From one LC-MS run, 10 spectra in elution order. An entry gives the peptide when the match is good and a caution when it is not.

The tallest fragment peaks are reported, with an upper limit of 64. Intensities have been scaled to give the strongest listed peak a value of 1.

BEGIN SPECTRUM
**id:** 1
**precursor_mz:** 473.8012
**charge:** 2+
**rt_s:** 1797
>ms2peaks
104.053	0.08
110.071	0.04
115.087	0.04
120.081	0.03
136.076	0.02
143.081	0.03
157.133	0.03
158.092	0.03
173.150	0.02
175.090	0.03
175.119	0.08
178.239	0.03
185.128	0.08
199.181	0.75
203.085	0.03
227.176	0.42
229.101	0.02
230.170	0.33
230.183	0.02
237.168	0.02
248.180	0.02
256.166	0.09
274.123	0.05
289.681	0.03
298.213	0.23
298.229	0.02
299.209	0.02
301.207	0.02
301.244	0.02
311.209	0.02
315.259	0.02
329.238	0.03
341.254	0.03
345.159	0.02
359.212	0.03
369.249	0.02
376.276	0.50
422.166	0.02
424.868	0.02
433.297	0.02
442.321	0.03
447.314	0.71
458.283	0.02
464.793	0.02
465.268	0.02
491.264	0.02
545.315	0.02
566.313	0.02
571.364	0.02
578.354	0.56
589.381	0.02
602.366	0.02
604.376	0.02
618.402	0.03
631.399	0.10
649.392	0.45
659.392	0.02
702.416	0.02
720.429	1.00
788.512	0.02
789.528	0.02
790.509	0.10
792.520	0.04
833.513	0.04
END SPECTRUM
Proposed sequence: IIAAMAK[TMT6plex]
Chance of being right: 0.99
Peak annotations:
376.28  y(1)
447.31  y(2)
578.35  y(3)
649.39  y(4)
720.43  y(5)
833.51  y(6)
227.18  b(2)
298.21  b(3)
369.25  b(4)
199.18  a(2)
341.25  a(4)
464.79  p-H2O++
115.09  int(AA-CO)
143.08  int(AA)
157.13  int(IA-CO)
175.09  int(AM-CO)
185.13  int(IA)
203.09  int(AM)
256.17  int(IAA)
274.12  int(AAM)
345.16  int(AAMA)
104.05  immonium M
230.17  tag ion

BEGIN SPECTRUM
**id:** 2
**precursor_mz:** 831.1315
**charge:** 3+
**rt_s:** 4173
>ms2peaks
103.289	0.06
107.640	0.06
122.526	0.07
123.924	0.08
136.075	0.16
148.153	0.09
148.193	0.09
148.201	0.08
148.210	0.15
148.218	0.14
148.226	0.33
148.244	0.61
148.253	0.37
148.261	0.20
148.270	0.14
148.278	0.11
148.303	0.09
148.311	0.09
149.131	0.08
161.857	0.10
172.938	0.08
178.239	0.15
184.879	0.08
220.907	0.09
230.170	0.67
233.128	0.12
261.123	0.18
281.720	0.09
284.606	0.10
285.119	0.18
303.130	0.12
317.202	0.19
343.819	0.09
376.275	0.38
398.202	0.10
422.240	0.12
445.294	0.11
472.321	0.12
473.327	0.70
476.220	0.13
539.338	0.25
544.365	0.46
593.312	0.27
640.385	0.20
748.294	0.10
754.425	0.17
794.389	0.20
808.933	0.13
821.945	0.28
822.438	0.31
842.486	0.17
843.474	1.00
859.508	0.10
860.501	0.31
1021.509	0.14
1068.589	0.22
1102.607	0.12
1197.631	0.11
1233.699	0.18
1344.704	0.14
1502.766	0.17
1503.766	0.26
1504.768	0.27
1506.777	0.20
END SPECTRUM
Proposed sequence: SNTISK[TMT6plex]PYISNTLPSDAPK[TMT6plex]
Chance of being right: 0.90
Peak annotations:
376.28  y(1)
473.33  y(2)
544.37  y(3)
843.47  y(6)
422.24  y(6)++
303.13  b(3)
860.50  b(6)
1233.70  b(9)
285.12  b(3)-H2O
398.20  b(4)-H2O
842.49  b(6)-H2O
1102.61  b(8)-H2O
136.08  immonium Y
230.17  tag ion

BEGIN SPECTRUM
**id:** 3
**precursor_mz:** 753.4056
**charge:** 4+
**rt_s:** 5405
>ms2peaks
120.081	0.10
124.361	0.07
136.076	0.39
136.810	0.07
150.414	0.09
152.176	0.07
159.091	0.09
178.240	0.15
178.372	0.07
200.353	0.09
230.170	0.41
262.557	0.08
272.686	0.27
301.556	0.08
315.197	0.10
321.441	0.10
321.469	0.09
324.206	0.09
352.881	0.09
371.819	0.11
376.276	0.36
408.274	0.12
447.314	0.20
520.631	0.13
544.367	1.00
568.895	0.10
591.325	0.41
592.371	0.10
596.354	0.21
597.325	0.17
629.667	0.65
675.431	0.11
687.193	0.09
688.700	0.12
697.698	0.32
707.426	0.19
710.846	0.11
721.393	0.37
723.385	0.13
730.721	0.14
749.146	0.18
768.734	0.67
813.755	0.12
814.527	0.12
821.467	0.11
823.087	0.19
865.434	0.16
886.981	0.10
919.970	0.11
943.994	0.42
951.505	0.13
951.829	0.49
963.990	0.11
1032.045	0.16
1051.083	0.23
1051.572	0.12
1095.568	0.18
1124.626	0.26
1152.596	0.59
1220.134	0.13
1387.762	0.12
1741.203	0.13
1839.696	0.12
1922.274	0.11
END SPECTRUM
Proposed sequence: [TMT6plex]-EVK[TMT6plex]C[Carbamidomethyl]PFPSRPDN[Deamidated]GFVNYPAK[TMT6plex]
Chance of being right: 0.40
Not ruled out: something else - 0.60
Peak annotations:
376.28  y(1)
447.31  y(2)
544.37  y(3)
272.69  y(3)++
707.43  y(4)
821.47  y(5)
1124.63  y(8)
408.27  b(3)++
520.63  b(9)+++
591.33  b(11)+++
943.99  b(12)++
629.67  b(12)+++
697.70  b(14)+++
1095.57  b(15)++
730.72  b(15)+++
1152.60  b(16)++
768.73  b(16)+++
823.09  b(17)+++
963.99  b(13)-NH3++
749.15  p-NH3++++
120.08  immonium F
136.08  immonium Y
230.17  tag ion

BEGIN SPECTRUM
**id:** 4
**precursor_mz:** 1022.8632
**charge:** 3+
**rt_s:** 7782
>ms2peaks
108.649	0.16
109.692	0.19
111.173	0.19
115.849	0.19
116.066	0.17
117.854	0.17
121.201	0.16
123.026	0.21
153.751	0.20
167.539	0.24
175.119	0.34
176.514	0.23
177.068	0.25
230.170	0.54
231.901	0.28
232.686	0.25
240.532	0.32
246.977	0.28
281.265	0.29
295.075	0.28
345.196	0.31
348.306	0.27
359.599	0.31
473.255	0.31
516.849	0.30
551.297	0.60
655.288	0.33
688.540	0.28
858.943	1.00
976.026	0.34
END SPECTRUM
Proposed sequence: [TMT6plex]-DQASAAENVK[TMT6plex]EDIVTEQIDFSAAR as its M+1 isotope
Chance of being right: 0.85
Not ruled out: something else - 0.15
Peak annotations:
175.12  y(1)
551.30  y(5)
976.03  y(15)++
345.20  b(1)
473.26  b(2)
858.94  b(12)++
230.17  tag ion

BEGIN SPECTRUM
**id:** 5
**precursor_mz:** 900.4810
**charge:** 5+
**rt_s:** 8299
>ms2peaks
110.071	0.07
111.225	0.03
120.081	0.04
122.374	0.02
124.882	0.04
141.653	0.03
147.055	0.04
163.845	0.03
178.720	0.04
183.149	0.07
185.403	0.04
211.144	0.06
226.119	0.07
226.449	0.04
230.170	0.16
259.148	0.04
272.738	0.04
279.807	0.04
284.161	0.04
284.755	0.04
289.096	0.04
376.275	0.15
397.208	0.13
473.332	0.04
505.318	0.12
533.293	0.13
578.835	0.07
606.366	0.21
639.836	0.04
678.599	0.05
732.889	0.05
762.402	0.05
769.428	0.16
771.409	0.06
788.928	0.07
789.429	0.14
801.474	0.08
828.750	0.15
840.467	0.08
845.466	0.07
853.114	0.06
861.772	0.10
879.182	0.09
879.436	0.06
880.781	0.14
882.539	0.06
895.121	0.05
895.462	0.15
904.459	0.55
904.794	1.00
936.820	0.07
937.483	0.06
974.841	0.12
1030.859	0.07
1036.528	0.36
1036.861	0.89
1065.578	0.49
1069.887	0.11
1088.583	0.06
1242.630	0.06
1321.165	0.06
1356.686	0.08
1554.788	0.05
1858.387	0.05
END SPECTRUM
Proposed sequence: [TMT6plex]-EDLPK[TMT6plex]DC[Carbamidomethyl]FIIYQGHHGDVGAPIADVILPGAAYTEK[TMT6plex] as its M+1 isotope
Chance of being right: 0.85
Not ruled out: something else - 0.15
Peak annotations:
376.28  y(1)
505.32  y(2)
606.37  y(3)
769.43  y(4)
840.47  y(5)
1065.58  y(8)
533.29  y(8)++
578.84  b(6)++
788.93  b(9)++
845.47  b(10)++
771.41  b(15)+++
1242.63  b(17)++
828.75  b(17)+++
861.77  b(18)+++
880.78  b(19)+++
904.46  b(20)+++
1036.53  b(24)+++
183.15  int(LP-CO)
211.14  int(LP)
226.12  int(GAP)
397.21  int(PIAD)
110.07  immonium H
120.08  immonium F
230.17  tag ion
789.43  b(9)++ isotope
904.79  b(20)+++ isotope
1036.86  b(24)+++ isotope

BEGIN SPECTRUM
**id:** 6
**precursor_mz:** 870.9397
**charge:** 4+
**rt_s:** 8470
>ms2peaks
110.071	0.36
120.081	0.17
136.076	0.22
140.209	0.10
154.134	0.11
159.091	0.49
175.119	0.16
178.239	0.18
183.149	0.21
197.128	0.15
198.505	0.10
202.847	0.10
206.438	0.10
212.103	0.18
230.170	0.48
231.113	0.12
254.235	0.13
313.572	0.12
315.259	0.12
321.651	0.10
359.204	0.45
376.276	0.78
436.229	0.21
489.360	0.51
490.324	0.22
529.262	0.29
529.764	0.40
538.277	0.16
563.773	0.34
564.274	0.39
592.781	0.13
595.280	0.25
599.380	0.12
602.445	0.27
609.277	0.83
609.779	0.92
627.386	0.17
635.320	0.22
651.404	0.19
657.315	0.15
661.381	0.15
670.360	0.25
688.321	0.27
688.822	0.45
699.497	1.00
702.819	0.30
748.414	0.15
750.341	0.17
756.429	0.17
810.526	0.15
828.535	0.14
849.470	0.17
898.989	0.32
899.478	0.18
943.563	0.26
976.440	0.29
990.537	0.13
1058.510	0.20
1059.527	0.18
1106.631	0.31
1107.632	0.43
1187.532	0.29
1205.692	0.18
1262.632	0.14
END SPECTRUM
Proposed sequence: [TMT6plex]-GFQVSLSIYALHHNPNVWPNPEEFDPSR as its M+1 isotope
Chance of being right: 0.80
Not ruled out: something else - 0.20
Peak annotations:
175.12  y(1)
359.20  y(3)
750.34  y(6)
976.44  y(8)
1187.53  y(10)
661.38  b(4)
748.41  b(5)
898.99  b(14)++
110.07  immonium H
120.08  immonium F
136.08  immonium Y
159.09  immonium W
230.17  tag ion

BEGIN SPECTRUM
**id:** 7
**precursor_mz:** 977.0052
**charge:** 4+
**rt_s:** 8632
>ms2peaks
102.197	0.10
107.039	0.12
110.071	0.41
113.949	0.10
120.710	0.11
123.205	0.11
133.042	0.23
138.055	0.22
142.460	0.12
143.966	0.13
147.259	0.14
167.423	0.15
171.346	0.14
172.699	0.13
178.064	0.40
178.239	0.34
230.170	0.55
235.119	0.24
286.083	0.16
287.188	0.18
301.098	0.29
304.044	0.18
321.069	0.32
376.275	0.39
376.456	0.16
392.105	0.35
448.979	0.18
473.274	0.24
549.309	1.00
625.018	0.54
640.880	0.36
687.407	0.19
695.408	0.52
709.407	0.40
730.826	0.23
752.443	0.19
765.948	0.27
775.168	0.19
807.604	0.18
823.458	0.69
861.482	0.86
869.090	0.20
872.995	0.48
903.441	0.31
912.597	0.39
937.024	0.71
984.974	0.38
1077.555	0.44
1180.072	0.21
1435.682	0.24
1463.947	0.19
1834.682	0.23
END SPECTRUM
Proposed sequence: [TMT6plex]-K[TMT6plex]TVC[Carbamidomethyl]IYGHLDVQPAALEDGWDSEPFTLVER as its M+1 isotope
Chance of being right: 0.90
Peak annotations:
861.48  y(7)
1077.56  y(9)
1435.68  y(12)
640.88  b(7)++
709.41  b(8)++
473.27  b(8)+++
765.95  b(9)++
823.46  b(10)++
549.31  b(10)+++
873.00  b(11)++
937.02  b(12)++
625.02  b(12)+++
110.07  immonium H
133.04  immonium C(cam)
230.17  tag ion

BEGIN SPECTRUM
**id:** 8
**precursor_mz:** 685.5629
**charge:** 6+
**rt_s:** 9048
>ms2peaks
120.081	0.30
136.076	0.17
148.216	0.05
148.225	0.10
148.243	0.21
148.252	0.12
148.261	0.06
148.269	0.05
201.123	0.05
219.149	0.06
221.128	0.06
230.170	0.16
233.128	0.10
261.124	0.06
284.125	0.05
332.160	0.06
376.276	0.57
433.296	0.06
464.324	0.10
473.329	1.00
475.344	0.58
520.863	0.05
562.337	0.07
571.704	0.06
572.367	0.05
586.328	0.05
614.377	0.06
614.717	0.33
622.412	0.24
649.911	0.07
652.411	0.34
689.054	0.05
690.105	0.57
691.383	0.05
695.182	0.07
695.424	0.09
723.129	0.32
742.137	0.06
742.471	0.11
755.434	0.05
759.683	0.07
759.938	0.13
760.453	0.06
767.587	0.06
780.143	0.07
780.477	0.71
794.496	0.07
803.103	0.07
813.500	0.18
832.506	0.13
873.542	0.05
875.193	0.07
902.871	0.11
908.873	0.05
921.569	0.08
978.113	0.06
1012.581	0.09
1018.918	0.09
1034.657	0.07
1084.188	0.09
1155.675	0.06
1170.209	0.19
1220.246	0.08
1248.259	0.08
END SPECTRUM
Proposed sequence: [TMT6plex]-K[TMT6plex]NIILEEGK[TMT6plex]EILVGDVGQTVDDPYATFVK[TMT6plex] as its M+1 isotope
Chance of being right: 0.99
Peak annotations:
376.28  y(1)
475.34  y(2)
622.41  y(3)
794.50  y(5)
464.32  b(4)++
520.86  b(5)++
649.91  b(7)++
571.70  b(9)+++
921.57  b(10)++
614.72  b(10)+++
978.11  b(11)++
652.41  b(11)+++
1034.66  b(12)++
690.11  b(12)+++
1084.19  b(13)++
723.13  b(13)+++
742.14  b(14)+++
1170.21  b(15)++
780.48  b(15)+++
813.50  b(16)+++
1248.26  b(17)++
832.51  b(17)+++
875.19  b(18)+++
908.87  b(19)+++
201.12  int(TV)
233.13  int(PY-CO)
261.12  int(PY)
332.16  int(PYA)
120.08  immonium F
136.08  immonium Y
230.17  tag ion
742.47  b(14)+++ isotope

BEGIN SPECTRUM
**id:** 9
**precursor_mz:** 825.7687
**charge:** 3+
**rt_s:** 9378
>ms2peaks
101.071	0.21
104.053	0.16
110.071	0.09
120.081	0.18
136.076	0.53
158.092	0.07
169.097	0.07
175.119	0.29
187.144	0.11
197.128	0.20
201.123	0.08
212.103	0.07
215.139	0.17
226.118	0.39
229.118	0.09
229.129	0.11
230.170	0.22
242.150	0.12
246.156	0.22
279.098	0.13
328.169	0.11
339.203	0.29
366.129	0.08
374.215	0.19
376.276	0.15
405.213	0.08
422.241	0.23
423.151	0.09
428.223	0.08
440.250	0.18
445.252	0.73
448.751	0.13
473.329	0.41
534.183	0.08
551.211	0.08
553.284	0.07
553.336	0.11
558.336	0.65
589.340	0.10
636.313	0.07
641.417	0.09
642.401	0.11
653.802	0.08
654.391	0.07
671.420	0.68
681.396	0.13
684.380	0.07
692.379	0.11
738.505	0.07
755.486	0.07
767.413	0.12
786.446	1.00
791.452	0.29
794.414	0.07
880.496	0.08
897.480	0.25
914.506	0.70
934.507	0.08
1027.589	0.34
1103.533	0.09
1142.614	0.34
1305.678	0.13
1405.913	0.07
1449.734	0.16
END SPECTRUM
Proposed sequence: LTMPQLTLQGSYDLQDLLAQAR
Chance of being right: 0.99
Peak annotations:
175.12  y(1)
246.16  y(2)
374.22  y(3)
445.25  y(4)
558.34  y(5)
671.42  y(6)
786.45  y(7)
914.51  y(8)
1027.59  y(9)
1142.61  y(10)
1305.68  y(11)
1449.73  y(13)
215.14  b(2)
684.38  b(6)
158.09  y(1)-NH3
229.13  y(2)-NH3
428.22  y(4)-NH3
654.39  y(6)-NH3
897.48  y(8)-NH3
448.75  y(8)-H2O++
197.13  b(2)-H2O
328.17  b(3)-H2O
553.28  b(5)-H2O
767.41  b(7)-H2O
880.50  b(8)-H2O
187.14  a(2)
201.12  int(DL-CO)
226.12  int(PQ)
229.12  int(DL)
242.15  int(QL)
279.10  int(YD)
339.20  int(PQL)
366.13  int(SYD)
423.15  int(GSYD)
440.25  int(PQLT)
553.34  int(PQLTL)
681.40  int(PQLTLQ)
101.07  immonium Q
104.05  immonium M
136.08  immonium Y

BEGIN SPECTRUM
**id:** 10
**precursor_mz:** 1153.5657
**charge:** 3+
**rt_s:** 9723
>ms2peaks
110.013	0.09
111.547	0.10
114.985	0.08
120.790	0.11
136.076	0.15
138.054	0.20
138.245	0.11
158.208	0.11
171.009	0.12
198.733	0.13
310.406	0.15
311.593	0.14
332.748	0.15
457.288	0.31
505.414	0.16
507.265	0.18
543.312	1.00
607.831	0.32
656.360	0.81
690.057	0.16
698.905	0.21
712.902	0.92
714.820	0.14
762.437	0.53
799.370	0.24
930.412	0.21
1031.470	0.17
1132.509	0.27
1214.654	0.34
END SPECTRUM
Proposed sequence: [TMT6plex]-RSVLLDGDEPLVYFYDDVTTMYEGFQR as its M+1 isotope
Chance of being right: 0.90
Peak annotations:
507.27  y(4)
799.37  y(6)
930.41  y(7)
1031.47  y(8)
1132.51  y(9)
457.29  b(6)++
543.31  b(8)++
1214.65  b(9)
607.83  b(9)++
656.36  b(10)++
712.90  b(11)++
762.44  b(12)++
136.08  immonium Y

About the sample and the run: Sample species: Felis catus. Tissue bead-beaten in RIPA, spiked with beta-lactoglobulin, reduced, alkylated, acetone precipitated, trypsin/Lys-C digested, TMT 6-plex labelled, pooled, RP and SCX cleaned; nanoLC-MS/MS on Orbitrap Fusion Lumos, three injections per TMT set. Sample details: material: kidney medulla. The protein sample was treated with trypsin for digestion. Mass spectrometer used: Orbitrap Fusion Lumos.